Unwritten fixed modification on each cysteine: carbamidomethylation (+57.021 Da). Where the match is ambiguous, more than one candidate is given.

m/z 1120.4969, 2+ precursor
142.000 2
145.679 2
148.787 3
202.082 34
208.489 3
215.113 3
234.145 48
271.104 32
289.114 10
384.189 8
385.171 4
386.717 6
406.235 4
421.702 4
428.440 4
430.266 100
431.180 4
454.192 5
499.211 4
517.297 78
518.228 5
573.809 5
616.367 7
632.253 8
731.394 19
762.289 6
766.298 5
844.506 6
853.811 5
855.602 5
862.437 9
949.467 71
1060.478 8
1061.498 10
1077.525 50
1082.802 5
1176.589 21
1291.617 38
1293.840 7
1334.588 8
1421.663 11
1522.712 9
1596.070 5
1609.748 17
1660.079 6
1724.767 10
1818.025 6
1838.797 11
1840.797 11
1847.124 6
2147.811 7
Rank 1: SNSLDDSTEDVQSMDVSPVSK
How sure: 0.99
Alternative assignments: none in contention
Modifications: none | Elemental formula: C89H146N24O41S | Share of listed intensity explained: 74% | Bonds covered: 14 of 20 | Source protein: MAP7 domain-containing protein 2 (Map7d2, A2AG50) | Protein's organism: Mus musculus | Order not shown by the fragments: S1-N2, S7-E9, P18-V19, S20-K21
Annotated peaks:
202.08,b2
234.15,y2
271.10,b3-H2O
289.11,b3
384.19,b4-H2O
385.17,b4-NH3
430.27,y4
431.18,int(SLDD)
499.21,b5-H2O
517.30,y5
616.37,y6
632.25,b6
731.39,y7
862.44,y8
949.47,y9
1077.53,y10
1176.59,y11
1291.62,y12
1838.80,y17

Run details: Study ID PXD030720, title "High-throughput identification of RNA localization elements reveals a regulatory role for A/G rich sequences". The sample was prepared from Mus musculus. The study identifies RNA sequence elements in mouse 3′ UTRs that direct transcripts to neurites, using a massively parallel reporter assay in neuronal cell lines. Proteins binding the identified localization elements were found by pull-down with desthiobiotinylated RNA probes from lysates of differentiated CAD or N2a cells, followed by LC-MS/MS. Conditions of this sample: material: RNA pull-down eluate from differentiated neuronal cell lysate; extract: desthiobiotinylated RNA affinity purification. Digest: trypsin. MS used: Q Exactive HF. Peaks come from MaxQuant's processed lists, in which most multiply charged fragments are given as 1+.